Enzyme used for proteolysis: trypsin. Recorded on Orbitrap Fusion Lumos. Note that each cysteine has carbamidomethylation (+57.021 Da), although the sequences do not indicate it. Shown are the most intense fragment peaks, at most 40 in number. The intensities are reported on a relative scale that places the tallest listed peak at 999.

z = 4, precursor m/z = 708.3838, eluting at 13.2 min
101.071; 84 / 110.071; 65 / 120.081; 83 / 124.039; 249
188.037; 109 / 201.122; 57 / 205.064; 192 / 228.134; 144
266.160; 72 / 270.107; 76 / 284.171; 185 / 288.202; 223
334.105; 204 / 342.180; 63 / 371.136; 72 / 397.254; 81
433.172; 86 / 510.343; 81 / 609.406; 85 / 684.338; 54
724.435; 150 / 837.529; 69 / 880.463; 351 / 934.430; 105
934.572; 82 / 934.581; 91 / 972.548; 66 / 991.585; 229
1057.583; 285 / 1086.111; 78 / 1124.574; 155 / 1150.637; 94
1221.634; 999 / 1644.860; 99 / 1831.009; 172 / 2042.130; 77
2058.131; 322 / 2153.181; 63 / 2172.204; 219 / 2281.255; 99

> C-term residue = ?
Lysine, written K.

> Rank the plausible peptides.
GM[+15.9949]EVVQLNLSRPIEEQGPLDVIIHK
Certainty: 0.99
Other candidates: none

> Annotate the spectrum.
284.171 y2; 397.254 y3; 510.343 y4; 609.406 y5; 724.435 y6; 837.529 y7; 934.572 y8; 991.585 y9; 1831.009 y16; 972.548 y17^2; 2058.131 y18; 1086.111 y19^2; 205.064 b2; 334.105 b3; 433.172 b4; 266.160 y2-18; 2153.181 y19-18; 2281.255 y20-18; 270.107 b3-64; 101.071 Imm-Q; 110.071 Imm-H

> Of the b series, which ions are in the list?
b2, b3 and b4.

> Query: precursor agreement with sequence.
From the calculated m/z, 708.3837, an error of +0.1 ppm follows.